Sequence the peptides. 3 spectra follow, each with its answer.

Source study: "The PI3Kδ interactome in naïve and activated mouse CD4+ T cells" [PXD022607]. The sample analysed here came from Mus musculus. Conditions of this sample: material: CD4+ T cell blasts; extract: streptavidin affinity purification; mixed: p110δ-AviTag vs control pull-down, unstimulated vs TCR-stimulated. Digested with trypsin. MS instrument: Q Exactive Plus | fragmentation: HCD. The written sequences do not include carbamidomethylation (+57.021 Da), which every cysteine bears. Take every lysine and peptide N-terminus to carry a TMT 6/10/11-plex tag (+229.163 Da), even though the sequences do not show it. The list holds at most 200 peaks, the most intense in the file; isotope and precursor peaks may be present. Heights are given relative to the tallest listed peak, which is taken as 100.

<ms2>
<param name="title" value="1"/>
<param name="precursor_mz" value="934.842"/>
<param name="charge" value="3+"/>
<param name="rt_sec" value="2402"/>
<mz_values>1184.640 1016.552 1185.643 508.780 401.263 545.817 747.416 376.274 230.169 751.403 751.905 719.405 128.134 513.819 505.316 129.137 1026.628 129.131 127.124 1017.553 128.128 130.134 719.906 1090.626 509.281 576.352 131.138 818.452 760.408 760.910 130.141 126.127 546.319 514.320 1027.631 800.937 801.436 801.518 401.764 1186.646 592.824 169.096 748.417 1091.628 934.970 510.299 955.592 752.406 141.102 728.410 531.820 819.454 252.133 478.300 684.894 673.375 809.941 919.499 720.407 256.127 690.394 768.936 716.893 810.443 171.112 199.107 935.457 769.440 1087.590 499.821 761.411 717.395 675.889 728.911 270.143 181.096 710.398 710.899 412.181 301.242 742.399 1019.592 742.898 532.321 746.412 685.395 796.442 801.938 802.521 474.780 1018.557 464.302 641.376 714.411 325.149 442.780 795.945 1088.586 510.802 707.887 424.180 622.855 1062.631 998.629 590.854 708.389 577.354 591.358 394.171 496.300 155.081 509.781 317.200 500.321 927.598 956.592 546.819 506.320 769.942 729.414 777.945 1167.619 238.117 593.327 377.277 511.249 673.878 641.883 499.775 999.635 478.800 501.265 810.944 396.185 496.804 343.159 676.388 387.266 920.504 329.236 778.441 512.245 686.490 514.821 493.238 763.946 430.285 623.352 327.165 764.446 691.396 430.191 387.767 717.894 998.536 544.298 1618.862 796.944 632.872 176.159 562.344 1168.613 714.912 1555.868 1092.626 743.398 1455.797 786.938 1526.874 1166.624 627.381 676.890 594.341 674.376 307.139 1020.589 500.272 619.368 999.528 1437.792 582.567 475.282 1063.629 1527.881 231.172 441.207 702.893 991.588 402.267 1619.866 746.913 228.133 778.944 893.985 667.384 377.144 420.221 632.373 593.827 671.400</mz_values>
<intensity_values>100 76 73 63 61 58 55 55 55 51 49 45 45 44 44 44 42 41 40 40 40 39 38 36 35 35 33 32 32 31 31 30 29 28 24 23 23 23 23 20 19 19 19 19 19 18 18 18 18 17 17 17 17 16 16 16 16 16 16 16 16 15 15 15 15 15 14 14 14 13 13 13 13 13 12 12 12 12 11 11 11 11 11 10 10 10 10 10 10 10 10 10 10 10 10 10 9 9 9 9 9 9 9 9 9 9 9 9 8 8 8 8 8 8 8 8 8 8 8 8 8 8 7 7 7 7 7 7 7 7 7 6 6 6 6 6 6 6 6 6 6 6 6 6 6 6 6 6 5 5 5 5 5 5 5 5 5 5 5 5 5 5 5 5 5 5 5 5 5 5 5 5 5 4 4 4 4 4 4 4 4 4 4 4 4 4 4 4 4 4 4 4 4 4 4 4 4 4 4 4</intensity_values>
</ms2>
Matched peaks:
* 376.274 = y1 +K
* 505.316 = y2 +E
* 576.352 = y3 +A
* 690.394 = y4 +N
* 747.416 = y5 +G
* 818.452 = y6 +A
* 919.499 = y7 +T
* 1016.552 = y8 +P
* 508.780 = y8++
* 1087.590 = y9 +A
* 544.298 = y9++
* 1184.640 = y10 +P
* 592.824 = y10++
* 329.236 = b1 +V
* 686.490 = b2 +K
* 801.518 = b3 +D
* 401.263 = b3++
* 474.780 = b4++ +M(ox)
* 1019.592 = b5 +A
* 510.299 = b5++
* 1090.626 = b6 +A
* 545.817 = b6++
* 594.341 = b7++ +P
* 622.855 = b8++ +G
* 673.375 = b9++ +T
* 716.893 = b10++ +S
* 760.408 = b11++ +S
* 809.941 = b12++ +V
* 893.985 = b14++ +PA
* 998.536 = y8-H2O
* 499.775 = y8-H2O++
* 1166.624 = y10-H2O
* 1167.619 = y10-NH3
* 955.592 = b5-CH4SO
* 1026.628 = b6-CH4SO
* 707.887 = b10-H2O++
* 751.403 = b11-H2O++
* 800.937 = b12-H2O++
* 301.242 = a1
* 1062.631 = a6
* 141.102 = internal-AP-CO
* 155.081 = internal-PG
* 169.096 = internal-AP
* 171.112 = internal-PT-CO
* 181.096 = internal-PT-H2O
* 199.107 = internal-PT
* 238.117 = internal-PGT-H2O
* 252.133 = internal-APT-H2O
* 256.127 = internal-PGT
* 270.143 = internal-APT
* 327.165 = internal-APGT
* 343.159 = internal-PGTS
* 430.191 = internal-PGTSS
* 441.207 = internal-PTAGN
* 512.245 = internal-PTAGNA
* 230.169 = whole tag
* 126.127 = reporter ion
* 127.124 = reporter ion
* 128.128 = reporter ion
* 128.134 = reporter ion
* 129.131 = reporter ion
* 129.137 = reporter ion
* 130.134 = reporter ion
* 130.141 = reporter ion
* 131.138 = reporter ion
* 231.172 = whole tag isotope
* 377.277 = y1 isotope
* 401.764 = b3++ isotope
* 402.267 = b3++ 2nd isotope
* 475.282 = b4++ isotope
* 500.272 = y8-H2O++ isotope
* 506.320 = y2 isotope
* 509.281 = y8++ isotope
* 509.781 = y8++ 2nd isotope
* 510.802 = b5++ isotope
* 546.319 = b6++ isotope
* 546.819 = b6++ 2nd isotope
* 577.354 = y3 isotope
* 593.327 = y10++ isotope
* 593.827 = y10++ 2nd isotope
* 623.352 = b8++ isotope
* 673.878 = b9++ isotope
* 674.376 = b9++ 2nd isotope
* 691.396 = y4 isotope
* 708.389 = b10-H2O++ isotope
* 717.395 = b10++ isotope
* 717.894 = b10++ 2nd isotope
* 748.417 = y5 isotope
* 751.905 = b11-H2O++ isotope
* 752.406 = b11-H2O++ 2nd isotope
* 760.910 = b11++ isotope
* 761.411 = b11++ 2nd isotope
* 801.436 = b12-H2O++ isotope
* 801.938 = b12-H2O++ 2nd isotope
* 802.521 = b3 isotope
* 810.443 = b12++ isotope
* 810.944 = b12++ 2nd isotope
* 819.454 = y6 isotope
* 920.504 = y7 isotope
* 956.592 = b5-CH4SO isotope
* 1017.553 = y8 isotope
* 1018.557 = y8 2nd isotope
* 1020.589 = b5 isotope
* 1027.631 = b6-CH4SO isotope
* 1063.629 = a6 isotope
* 1088.586 = y9 isotope
* 1091.628 = b6 isotope
* 1092.626 = b6 2nd isotope
* 1168.613 = y10-NH3 isotope
* 1185.643 = y10 isotope
* 1186.646 = y10 2nd isotope
Sequences that fit:
* VKDM(ox)AAPGTSSVPAPTAGNAEK	confident
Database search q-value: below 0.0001 | Stretches of unproven order: none

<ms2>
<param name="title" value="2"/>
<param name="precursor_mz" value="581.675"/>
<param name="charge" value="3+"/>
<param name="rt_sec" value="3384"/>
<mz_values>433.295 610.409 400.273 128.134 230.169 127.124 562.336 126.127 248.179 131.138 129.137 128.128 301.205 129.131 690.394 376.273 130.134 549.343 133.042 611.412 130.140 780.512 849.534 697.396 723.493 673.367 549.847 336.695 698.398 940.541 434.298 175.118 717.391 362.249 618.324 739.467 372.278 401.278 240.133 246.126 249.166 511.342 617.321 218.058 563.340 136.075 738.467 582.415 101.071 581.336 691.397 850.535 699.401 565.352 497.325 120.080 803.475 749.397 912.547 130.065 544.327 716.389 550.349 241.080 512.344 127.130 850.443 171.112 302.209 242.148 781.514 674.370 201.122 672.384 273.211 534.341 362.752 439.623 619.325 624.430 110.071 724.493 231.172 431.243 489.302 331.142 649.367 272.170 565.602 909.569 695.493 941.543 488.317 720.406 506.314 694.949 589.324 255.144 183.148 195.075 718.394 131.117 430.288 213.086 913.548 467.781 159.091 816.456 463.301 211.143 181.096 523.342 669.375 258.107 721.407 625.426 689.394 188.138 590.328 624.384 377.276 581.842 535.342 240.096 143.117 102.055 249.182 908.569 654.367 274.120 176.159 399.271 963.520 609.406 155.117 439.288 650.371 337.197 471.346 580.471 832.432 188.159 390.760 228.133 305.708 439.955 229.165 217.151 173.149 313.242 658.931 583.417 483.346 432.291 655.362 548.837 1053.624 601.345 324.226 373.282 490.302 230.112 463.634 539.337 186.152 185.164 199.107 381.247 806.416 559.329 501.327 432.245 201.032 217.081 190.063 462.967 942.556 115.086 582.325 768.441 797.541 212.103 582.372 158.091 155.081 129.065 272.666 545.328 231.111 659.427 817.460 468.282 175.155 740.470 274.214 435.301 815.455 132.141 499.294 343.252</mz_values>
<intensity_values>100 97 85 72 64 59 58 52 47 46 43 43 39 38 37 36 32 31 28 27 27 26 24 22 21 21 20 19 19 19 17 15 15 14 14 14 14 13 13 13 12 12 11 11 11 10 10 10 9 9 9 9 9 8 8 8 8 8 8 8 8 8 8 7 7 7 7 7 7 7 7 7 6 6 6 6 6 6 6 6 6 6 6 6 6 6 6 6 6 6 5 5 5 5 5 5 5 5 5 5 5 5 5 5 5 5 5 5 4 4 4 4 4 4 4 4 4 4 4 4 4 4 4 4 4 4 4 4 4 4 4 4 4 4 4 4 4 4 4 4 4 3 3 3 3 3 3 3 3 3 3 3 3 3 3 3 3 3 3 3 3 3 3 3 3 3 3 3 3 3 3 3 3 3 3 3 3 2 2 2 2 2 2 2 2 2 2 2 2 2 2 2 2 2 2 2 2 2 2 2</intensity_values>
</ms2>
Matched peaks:
* 376.273 = y1 +K
* 433.295 = y2 +G
* 217.151 = y2++
* 562.336 = y3 +E
* 690.394 = y4 +Q
* 803.475 = y5 +I
* 301.205 = b1 +A
* 400.273 = b2 +V
* 497.325 = b3 +P
* 610.409 = b4 +L
* 723.493 = b5 +L
* 780.512 = b6 +G
* 940.541 = b7 +C
* 1053.624 = b8 +I
* 544.327 = y3-H2O
* 272.666 = y3-H2O++
* 672.384 = y4-H2O
* 673.367 = y4-NH3
* 336.695 = y4-H2O++
* 273.211 = a1
* 372.278 = a2
* 582.415 = a4
* 695.493 = a5
* 912.547 = a7
* 143.117 = internal-LG-CO
* 171.112 = internal-LG
* 183.148 = internal-PL-CO
* 190.063 = internal-GC-CO
* 211.143 = internal-PL
* 218.058 = internal-GC
* 230.112 = internal-QE-CO
* 240.096 = internal-QE-H2O
* 242.148 = internal-IQ
* 246.126 = internal-CI-CO
* 258.107 = internal-QE
* 274.120 = internal-CI
* 324.226 = internal-PLL
* 331.142 = internal-LGC
* 381.247 = internal-PLLG
* 101.071 = imm(Q)
* 102.055 = imm(E)
* 133.042 = imm(C(cam))
* 230.169 = whole tag
* 126.127 = reporter ion
* 127.124 = reporter ion
* 127.130 = reporter ion
* 128.128 = reporter ion
* 128.134 = reporter ion
* 129.131 = reporter ion
* 129.137 = reporter ion
* 130.134 = reporter ion
* 130.140 = reporter ion
* 131.138 = reporter ion
* 132.141 = reporter ion isotope
* 231.172 = whole tag isotope
* 274.214 = a1 isotope
* 302.209 = b1 isotope
* 337.197 = y4-H2O++ isotope
* 373.282 = a2 isotope
* 377.276 = y1 isotope
* 401.278 = b2 isotope
* 434.298 = y2 isotope
* 435.301 = y2 2nd isotope
* 545.328 = y3-H2O isotope
* 563.340 = y3 isotope
* 583.417 = a4 isotope
* 611.412 = b4 isotope
* 674.370 = y4-NH3 isotope
* 691.397 = y4 isotope
* 724.493 = b5 isotope
* 781.514 = b6 isotope
* 913.548 = a7 isotope
* 941.543 = b7 isotope
Sequences that fit:
* AVPLLGCIQEGK	confident
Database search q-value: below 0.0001 | Stretches of unproven order: none

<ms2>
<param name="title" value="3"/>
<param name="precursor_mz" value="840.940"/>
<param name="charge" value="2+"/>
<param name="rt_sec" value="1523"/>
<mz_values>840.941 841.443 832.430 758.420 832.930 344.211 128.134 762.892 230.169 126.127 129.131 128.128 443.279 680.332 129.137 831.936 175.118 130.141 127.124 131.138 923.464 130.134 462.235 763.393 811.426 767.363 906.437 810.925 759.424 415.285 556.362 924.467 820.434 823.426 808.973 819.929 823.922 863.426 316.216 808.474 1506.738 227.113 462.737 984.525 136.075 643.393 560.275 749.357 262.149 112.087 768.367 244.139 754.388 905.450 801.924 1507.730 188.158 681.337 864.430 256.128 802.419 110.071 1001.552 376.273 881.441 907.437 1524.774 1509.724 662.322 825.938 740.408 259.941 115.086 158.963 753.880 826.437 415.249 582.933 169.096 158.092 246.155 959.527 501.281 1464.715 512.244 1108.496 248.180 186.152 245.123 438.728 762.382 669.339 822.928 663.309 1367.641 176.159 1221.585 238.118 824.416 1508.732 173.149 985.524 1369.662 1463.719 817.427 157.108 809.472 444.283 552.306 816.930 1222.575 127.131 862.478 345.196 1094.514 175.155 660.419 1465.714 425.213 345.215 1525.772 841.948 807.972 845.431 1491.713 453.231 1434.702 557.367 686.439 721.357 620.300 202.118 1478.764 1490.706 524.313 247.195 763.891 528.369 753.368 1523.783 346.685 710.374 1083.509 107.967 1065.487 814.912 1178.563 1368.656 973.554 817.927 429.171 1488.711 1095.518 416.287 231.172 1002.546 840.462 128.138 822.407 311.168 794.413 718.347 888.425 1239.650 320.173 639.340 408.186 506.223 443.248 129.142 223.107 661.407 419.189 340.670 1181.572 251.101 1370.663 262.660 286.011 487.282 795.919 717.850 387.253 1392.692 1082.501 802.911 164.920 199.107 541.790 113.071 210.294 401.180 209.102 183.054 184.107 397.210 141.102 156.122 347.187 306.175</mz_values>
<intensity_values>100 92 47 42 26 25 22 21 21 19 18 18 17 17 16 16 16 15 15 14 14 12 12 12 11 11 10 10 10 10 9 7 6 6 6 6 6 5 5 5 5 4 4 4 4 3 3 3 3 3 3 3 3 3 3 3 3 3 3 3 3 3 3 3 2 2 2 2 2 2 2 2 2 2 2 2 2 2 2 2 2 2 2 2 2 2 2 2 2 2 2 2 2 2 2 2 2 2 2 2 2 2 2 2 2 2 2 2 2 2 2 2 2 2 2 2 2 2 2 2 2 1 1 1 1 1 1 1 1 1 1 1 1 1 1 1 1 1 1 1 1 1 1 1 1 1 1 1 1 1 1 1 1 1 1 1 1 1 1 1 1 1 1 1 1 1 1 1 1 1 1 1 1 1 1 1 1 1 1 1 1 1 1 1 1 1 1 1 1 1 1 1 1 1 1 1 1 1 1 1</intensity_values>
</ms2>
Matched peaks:
* 175.118 = y1 +R
* 262.149 = y2 +S
* 425.213 = y3 +Y
* 512.244 = y4 +S
* 680.332 = y6 +PA
* 340.670 = y6++
* 923.464 = y8 +SR
* 462.235 = y8++
* 669.339 = y12++
* 344.211 = b1 +N
* 443.279 = b2 +V
* 556.362 = b3 +L
* 643.393 = b4 +S
* 758.420 = b5 +D
* 1001.552 = b7 +SR
* 501.281 = b7++
* 710.374 = b11++
* 753.880 = b12++ +S
* 157.108 = y1-H2O
* 158.092 = y1-NH3
* 244.139 = y2-H2O
* 245.123 = y2-NH3
* 408.186 = y3-NH3
* 662.322 = y6-H2O
* 663.309 = y6-NH3
* 905.450 = y8-H2O
* 906.437 = y8-NH3
* 453.231 = y8-H2O++
* 1108.496 = y10-NH3
* 1221.585 = y11-NH3
* 740.408 = b5-H2O
* 984.525 = b7-NH3
* 1239.650 = b10-NH3
* 316.216 = a1
* 415.285 = a2
* 528.369 = a3
* 973.554 = a7
* 831.936 = parent-H2O++
* 832.430 = parent-NH3++
* 840.941 = parent++
* 141.102 = internal-PA-CO
* 169.096 = internal-PA
* 223.107 = internal-SY-CO
* 238.118 = internal-PAS-H2O
* 251.101 = internal-SY
* 256.128 = internal-PAS
* 419.189 = internal-PASY
* 506.223 = internal-PASYS
* 112.087 = imm(R-NH3)
* 136.075 = imm(Y)
* 230.169 = whole tag
* 126.127 = reporter ion
* 127.124 = reporter ion
* 127.131 = reporter ion
* 128.128 = reporter ion
* 128.134 = reporter ion
* 128.138 = reporter ion
* 129.131 = reporter ion
* 129.137 = reporter ion
* 129.142 = reporter ion
* 130.134 = reporter ion
* 130.141 = reporter ion
* 131.138 = reporter ion
* 231.172 = whole tag isotope
* 345.215 = b1 isotope
* 416.287 = a2 isotope
* 444.283 = b2 isotope
* 462.737 = y8++ isotope
* 557.367 = b3 isotope
* 681.337 = y6 isotope
* 754.388 = b12++ isotope
* 759.424 = b5 isotope
* 832.930 = parent-NH3++ isotope
* 841.443 = parent++ isotope
* 841.948 = parent++ 2nd isotope
* 907.437 = y8-NH3 isotope
* 924.467 = y8 isotope
* 985.524 = b7-NH3 isotope
* 1002.546 = b7 isotope
Sequences that fit:
* NVLSDSRPASYSR	confident
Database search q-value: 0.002 | Stretches of unproven order: S6-R7, P8-A9